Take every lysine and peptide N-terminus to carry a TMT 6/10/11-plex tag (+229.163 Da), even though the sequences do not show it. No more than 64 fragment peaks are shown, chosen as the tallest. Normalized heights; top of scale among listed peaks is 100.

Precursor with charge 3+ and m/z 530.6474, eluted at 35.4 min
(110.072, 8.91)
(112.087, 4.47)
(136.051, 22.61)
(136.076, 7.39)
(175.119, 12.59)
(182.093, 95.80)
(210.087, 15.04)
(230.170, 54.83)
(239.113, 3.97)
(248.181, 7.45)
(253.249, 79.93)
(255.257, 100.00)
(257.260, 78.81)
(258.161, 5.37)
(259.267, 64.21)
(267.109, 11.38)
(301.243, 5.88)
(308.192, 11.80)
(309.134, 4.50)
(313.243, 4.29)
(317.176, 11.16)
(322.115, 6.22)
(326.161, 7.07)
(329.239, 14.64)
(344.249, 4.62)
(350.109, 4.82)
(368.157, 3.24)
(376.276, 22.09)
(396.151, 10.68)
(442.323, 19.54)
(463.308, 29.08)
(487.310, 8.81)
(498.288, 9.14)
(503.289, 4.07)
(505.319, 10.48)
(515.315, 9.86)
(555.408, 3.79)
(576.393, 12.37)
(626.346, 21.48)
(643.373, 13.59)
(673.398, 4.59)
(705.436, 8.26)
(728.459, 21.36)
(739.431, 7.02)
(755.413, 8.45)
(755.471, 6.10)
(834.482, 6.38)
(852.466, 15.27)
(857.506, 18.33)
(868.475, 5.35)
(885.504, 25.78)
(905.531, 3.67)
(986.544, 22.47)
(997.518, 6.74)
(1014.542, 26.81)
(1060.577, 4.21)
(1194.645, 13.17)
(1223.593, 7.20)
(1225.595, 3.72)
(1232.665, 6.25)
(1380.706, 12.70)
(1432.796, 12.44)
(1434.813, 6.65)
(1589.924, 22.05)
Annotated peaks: y1 +K = 376.276 | y2 +S = 463.308 | y3 +L = 576.393 | y4 +E = 705.436 | y5 +E = 834.482 | b2 +RE = 515.315 | b2^2+ = 258.161 | b3 +Q = 643.373 | b5 +IE = 885.504 | b6 +E = 1014.542 | b2-NH3 = 498.288 | b3-NH3 = 626.346 | b4-NH3 = 739.431 | b5-NH3 = 868.475 | b6-NH3 = 997.518 | a5 = 857.506 | a6 = 986.544 | p = 1589.924 | Imm-R-NH3 = 112.087 | cleaved tag = 230.170
Best hit: REQIEELSK, 0.99
Backbone bonds with an ion: 7 of 8 | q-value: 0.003 | Observed mass: 1588.920 Da | Order not fixed by the main ion series: R1-E2

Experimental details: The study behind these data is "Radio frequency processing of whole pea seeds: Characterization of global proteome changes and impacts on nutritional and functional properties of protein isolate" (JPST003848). The specimen is from Lathyrus oleraceus subsp. oleraceus. Experimental condition: material: seed protein isolate. The sample was digested using trypsin. Which instrument? Q Exactive.